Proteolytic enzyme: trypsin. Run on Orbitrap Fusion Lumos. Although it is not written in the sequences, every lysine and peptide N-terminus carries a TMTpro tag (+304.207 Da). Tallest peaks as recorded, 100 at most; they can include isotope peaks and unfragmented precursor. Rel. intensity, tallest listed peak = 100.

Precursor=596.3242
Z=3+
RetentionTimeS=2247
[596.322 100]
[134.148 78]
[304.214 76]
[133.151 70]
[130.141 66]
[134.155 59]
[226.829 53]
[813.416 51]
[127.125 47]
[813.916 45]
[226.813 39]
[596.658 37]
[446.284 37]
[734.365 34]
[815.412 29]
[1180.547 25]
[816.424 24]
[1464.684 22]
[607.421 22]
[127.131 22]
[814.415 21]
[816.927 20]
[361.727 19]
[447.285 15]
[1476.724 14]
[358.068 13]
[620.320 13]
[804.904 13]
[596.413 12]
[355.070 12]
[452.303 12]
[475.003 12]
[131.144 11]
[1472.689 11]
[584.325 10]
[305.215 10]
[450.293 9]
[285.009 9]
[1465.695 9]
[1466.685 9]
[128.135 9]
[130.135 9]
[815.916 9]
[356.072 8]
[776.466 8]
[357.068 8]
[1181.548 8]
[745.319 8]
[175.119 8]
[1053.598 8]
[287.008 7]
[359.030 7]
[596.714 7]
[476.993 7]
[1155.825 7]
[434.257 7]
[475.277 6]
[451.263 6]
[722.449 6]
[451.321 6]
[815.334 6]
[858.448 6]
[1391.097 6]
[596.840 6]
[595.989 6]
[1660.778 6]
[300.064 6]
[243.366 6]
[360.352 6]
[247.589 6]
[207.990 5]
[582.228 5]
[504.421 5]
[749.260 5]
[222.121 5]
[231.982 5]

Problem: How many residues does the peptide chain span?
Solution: Its length is 10 residues.

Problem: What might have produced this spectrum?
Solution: EGENPYAN(+0.98)KR
How sure: very strong, 99%

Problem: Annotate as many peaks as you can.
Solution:
tag reporter: 127.13
tag reporter: 127.13
tag reporter: 128.14
tag reporter: 130.14
tag reporter: 130.14
tag reporter: 131.14
tag reporter: 133.15
tag reporter: 134.15
tag reporter: 134.16
y1: 175.12
y2(2+): 304.21
whole tag: 305.22
y3(2+): 361.73
b1: 434.26
y7(2+): 584.33
precursor(3+): 596.32
precursor(3+) iso1: 596.66
y2: 607.42
b3: 620.32
y3: 722.45
b4: 734.37
y4-NH3: 776.47
y6: 1053.60
b8: 1180.55
b8 iso1: 1181.55

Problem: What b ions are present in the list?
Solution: b1, b3, b4 and b8.

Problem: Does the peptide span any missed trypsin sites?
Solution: Missed sites: 1, after K9.

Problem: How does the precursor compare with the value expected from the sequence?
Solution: Calculation gives m/z 596.3242, hence an error of +0.1 ppm.